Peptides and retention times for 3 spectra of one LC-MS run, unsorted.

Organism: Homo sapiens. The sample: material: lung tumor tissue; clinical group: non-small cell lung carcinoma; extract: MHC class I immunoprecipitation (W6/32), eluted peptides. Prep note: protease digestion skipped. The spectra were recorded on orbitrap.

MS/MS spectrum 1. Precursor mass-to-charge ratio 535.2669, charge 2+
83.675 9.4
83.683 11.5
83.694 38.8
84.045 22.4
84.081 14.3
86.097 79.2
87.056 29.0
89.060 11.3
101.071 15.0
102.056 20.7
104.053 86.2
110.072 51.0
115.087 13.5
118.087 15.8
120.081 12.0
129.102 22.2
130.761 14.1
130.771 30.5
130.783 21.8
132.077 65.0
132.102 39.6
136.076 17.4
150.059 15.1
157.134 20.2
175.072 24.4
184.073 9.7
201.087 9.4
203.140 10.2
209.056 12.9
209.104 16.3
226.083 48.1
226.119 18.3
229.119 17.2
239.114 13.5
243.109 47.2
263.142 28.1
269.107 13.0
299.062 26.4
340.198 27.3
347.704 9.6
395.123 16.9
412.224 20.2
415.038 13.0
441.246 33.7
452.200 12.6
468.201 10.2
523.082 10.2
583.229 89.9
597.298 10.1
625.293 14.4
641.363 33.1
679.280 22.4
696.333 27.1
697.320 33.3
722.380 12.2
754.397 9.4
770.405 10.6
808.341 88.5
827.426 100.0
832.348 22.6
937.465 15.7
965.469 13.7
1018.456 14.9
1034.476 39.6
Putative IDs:
1. NQGESITHAL 0.99
Matched peaks: imm(E-H2O) = 84.05 | imm(L/I) = 86.10 | a1 = 87.06 | imm(Q) = 101.07 | imm(E) = 102.06 | imm(H) = 110.07 | y1 = 132.10 | y2 = 203.14 | b2-NH3 = 226.08 | b2 = 243.11 | y3 = 340.20 | y4 = 441.25 | y6 = 641.36 | y7 = 770.41 | y8 = 827.43
tR = 48.5 min

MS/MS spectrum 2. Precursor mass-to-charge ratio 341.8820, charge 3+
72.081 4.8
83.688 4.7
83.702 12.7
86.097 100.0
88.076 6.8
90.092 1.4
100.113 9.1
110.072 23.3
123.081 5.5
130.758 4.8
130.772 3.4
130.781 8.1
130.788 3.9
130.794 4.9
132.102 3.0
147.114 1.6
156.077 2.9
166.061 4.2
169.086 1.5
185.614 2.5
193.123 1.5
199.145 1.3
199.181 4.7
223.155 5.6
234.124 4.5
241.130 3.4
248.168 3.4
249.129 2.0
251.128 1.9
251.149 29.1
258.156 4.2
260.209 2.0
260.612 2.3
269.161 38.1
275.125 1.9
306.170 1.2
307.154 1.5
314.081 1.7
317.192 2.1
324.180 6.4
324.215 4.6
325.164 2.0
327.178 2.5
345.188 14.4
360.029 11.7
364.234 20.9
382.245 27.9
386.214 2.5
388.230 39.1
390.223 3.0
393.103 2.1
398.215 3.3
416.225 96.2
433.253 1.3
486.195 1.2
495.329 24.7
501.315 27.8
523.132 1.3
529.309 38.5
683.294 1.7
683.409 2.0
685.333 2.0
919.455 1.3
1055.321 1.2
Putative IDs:
1. TRSAIILHL 0.99
Matched peaks: imm(L/I) = 86.10 | imm(H) = 110.07 | y1 = 132.10 | b2-NH3 = 241.13 | y4(2+) = 248.17 | y2-H2O = 251.15 | b2 = 258.16 | y2 = 269.16 | a3 = 317.19 | b3-H2O = 327.18 | b3 = 345.19 | y3-H2O = 364.23 | y3 = 382.25 | a4 = 388.23 | b4-H2O = 398.22 | b4 = 416.23 | y4 = 495.33 | a5 = 501.32 | b5 = 529.31
tR = 68.2 min

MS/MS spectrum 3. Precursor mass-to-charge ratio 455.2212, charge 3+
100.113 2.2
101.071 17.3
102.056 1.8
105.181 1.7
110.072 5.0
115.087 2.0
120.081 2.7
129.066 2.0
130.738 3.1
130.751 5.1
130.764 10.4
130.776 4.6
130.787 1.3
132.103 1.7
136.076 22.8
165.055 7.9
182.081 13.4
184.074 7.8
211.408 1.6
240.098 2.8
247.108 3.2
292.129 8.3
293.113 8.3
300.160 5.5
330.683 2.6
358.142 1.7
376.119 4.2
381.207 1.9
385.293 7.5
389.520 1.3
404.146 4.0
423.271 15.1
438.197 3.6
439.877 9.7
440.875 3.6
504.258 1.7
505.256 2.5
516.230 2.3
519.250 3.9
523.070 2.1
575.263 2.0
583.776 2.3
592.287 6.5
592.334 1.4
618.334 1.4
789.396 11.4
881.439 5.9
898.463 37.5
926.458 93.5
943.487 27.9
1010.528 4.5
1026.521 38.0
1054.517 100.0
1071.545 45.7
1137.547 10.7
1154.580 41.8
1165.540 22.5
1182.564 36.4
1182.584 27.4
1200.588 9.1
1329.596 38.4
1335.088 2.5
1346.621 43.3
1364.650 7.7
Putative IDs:
1. REAFREHQQY 0.99
Matched peaks: imm(Q) = 101.07 | imm(E) = 102.06 | imm(H) = 110.07 | imm(F) = 120.08 | imm(Y) = 136.08 | y1 = 182.08 | y2-H2O = 292.13 | y2-NH3 = 293.11 | b5(2+) = 330.68 | y3 = 438.20 | b4 = 504.26 | b8-NH3(2+) = 519.25 | y4 = 575.26 | b6 = 789.40 | a7 = 898.46 | b7 = 926.46 | a8 = 1026.52 | b8 = 1054.52 | a9 = 1154.58 | b9-NH3 = 1165.54 | b9 = 1182.58
tR = 26.7 min